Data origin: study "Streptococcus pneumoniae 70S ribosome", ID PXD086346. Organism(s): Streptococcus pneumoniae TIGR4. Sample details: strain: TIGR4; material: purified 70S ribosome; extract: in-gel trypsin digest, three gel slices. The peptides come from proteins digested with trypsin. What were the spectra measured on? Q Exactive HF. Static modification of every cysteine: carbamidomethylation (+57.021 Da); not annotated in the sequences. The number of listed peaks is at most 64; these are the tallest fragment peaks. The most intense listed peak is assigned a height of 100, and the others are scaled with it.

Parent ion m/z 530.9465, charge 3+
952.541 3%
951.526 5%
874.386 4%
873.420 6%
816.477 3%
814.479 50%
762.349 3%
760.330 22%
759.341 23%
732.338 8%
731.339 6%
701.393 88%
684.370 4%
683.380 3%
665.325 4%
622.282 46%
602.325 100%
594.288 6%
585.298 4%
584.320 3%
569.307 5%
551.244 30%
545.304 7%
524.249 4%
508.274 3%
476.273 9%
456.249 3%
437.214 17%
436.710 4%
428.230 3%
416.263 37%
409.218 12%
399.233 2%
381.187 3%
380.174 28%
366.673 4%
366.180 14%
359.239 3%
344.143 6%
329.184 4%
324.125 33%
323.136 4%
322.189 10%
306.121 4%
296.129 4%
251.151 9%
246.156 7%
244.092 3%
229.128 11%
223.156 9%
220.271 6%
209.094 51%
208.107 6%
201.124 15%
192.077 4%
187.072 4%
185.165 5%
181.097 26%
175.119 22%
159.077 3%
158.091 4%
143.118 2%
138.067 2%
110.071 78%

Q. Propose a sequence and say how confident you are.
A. QPDLDAHLVGEGIAR
Match confidence: very high, 99%
Could also be: none found

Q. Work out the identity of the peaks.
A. y(6) = 602.325, y(7) = 701.393, immonium H = 110.071, b(2)-NH3 = 209.094, y(8) = 814.479, b(6)-H2O = 622.282, y(4) = 416.263, b(5)-H2O = 551.244, b(7)-H2O^2 = 380.174, b(7)-H2O = 759.341, y(1) = 175.119, b(7)-NH3 = 760.330, b(8)-NH3^2 = 437.214, y(2)-NH3 = 229.128, internal-AHL = 322.189, internal-HL-CO = 223.156, y(9)^2 = 476.273, internal-HL = 251.151, y(2) = 246.156, y(5) = 545.304, b(2)-H2O = 208.107, internal-DLD = 344.143, y(11)^2 = 569.307, y(7)-NH3 = 684.370, y(1)-NH3 = 158.091, y(6)-NH3 = 585.298, internal-DA = 187.072, b(3)-H2O = 323.136, y(7)-H2O = 683.380, internal-GEG = 244.092, y(6)-H2O = 584.320, y(3) = 359.239, internal-DA-CO = 159.077, y(4)-NH3 = 399.233